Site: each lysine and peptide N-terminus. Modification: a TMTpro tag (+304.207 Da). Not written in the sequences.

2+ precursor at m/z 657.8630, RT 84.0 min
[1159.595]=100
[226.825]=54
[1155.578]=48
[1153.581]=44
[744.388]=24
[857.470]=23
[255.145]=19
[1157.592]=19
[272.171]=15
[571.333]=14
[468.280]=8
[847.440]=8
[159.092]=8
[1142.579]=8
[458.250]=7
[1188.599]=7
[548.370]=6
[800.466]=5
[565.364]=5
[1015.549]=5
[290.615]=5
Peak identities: 272.171 = y2 +PR; 458.250 = y3 +W; 571.333 = y4 +L; 847.440 = y6 +FE; 468.280 = b1 +Y; 744.388 = b3 +FE; 857.470 = b4 +L; 255.145 = y2-NH3; 159.092 = imm. W
Peptide: YFELWPR
Probability: 98%
Modified residues: only the fixed ones
Calculated monoisotopic mass: 1313.7093 Da
Cleavages seen: 4 of 6
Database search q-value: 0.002

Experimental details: The sample was digested using trypsin. Spectrometer: Orbitrap Fusion Lumos.